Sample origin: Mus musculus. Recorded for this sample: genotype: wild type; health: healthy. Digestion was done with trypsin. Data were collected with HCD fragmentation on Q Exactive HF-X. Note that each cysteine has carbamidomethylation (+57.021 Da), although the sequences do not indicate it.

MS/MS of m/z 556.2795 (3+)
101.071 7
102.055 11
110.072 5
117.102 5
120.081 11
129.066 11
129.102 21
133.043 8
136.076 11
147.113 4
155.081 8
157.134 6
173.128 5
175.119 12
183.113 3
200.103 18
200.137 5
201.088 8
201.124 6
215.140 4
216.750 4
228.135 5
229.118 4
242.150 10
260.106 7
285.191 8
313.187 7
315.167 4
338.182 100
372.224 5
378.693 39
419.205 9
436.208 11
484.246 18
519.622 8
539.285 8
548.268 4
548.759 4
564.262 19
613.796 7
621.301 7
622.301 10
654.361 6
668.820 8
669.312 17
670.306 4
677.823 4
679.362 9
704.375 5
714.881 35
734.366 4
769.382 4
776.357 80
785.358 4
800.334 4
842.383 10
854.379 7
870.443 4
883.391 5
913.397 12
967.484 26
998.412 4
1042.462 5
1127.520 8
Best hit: AGALQVCPTDSYTKR
Estimated confidence: firm
Modified residues: only the fixed ones
Precursor error: +1.3 ppm
Intensity explained: 29%
Cleavages seen: 9 of 14
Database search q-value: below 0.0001
Protein: Talin-2 (Tln2, Q71LX4)
Explained peaks:
mz,ion
967.484,y(8)
564.262,y(9)++
200.103,b(3)
484.246,y(8)++
669.312,y(11)-NH3++
175.119,y(1)
136.076,imm. Y
129.066,b(2)
242.150,internal GAL
133.043,imm. C(cam)
668.820,y(11)-H2O++
285.191,a(4)
1127.520,y(9)
613.796,y(10)++
101.071,a(2)
313.187,b(4)
654.361,y(5)
734.366,y(12)++
769.382,y(6)
677.823,y(11)++